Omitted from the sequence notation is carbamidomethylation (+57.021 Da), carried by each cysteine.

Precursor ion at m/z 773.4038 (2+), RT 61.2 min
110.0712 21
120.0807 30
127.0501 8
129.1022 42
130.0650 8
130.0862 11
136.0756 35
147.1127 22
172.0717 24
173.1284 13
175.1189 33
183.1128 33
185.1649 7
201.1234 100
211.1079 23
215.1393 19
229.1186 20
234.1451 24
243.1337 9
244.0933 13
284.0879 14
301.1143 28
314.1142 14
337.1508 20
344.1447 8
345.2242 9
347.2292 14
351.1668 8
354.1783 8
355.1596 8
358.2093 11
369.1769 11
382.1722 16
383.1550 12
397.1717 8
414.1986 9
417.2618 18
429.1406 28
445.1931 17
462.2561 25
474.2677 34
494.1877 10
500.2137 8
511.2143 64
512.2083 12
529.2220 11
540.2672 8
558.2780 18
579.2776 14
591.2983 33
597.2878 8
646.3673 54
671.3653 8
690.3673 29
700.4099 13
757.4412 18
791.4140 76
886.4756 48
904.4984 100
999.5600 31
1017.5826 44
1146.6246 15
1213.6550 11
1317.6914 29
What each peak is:
mz,ion
129.1022,y1-H2O
130.0862,y1-NH3
147.1127,y1
172.0717,int. GN
201.1234,a2
211.1079,b2-H2O
215.1393,int. LT
229.1186,b2
234.1451,y2
243.1337,int. EI
244.0933,int. NE
301.1143,int. GNE
344.1447,int. VED
347.2292,y3
382.1722,b4-H2O
383.1550,b4-NH3
414.1986,int. GNEI
445.1931,int. TVED
462.2561,y4
511.2143,b5-H2O
529.2220,b5
591.2983,y5
690.3673,y6
791.4140,y7
904.4984,y8
1017.5826,y9
1146.6246,y10
1317.6914,y12
Likeliest peptide: EVGNEILTVEDISK (0.99)
PTMs: none
Chemical formula: C66H112N16O26
Theoretical neutral mass: 1544.7934 Da
Explained intensity: 57%

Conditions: The proteins underwent trypsin digestion. These are HCD spectra acquired on Orbitrap Exploris 480.